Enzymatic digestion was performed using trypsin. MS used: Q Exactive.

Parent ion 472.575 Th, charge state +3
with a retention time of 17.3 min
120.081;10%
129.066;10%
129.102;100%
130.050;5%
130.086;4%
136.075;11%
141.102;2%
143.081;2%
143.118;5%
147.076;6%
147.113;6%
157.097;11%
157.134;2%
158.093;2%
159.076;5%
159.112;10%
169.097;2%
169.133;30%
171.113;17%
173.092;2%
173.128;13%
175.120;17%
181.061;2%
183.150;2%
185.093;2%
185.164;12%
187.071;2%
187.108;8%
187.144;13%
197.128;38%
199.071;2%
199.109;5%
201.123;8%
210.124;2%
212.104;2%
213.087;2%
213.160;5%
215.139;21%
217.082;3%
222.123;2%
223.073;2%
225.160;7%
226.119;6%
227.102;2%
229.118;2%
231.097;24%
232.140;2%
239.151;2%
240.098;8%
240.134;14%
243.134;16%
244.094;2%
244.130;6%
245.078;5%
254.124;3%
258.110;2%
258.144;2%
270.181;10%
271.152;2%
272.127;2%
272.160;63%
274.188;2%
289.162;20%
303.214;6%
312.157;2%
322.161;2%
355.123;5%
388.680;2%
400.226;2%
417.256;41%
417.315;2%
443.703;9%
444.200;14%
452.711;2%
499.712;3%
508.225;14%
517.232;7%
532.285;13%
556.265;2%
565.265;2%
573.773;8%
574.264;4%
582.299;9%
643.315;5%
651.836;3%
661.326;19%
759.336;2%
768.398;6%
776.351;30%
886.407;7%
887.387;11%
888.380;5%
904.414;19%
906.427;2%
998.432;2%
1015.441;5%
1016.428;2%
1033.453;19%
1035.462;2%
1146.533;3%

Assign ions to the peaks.
y1+ 175.12; y2+ 232.14; y3+ 289.16; y4+ 417.26; y5+ 532.29; y6+ 661.33; y7+ 776.35; y7++ 388.68; y8+ 904.41; y8++ 452.71; y9+ 1033.45; y9++ 517.23; y10+ 1146.53; y10++ 573.77; b2+ 171.11; b3+ 270.18; y1-NH3+ 158.09; y3-H2O+ 271.15; y4-NH3+ 400.23; y6-H2O+ 643.32; y6-H2O++ 322.16; y7-NH3+ 759.34; y8-H2O+ 886.41; y8-NH3+ 887.39; y8-H2O++ 443.70; y8-NH3++ 444.20; y9-H2O+ 1015.44; y9-NH3+ 1016.43; y9-H2O++ 508.23; y10-NH3++ 565.27; a2+ 143.12

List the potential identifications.
IGVLEQDEDKGGR
Confidence in the match: very strong, 99%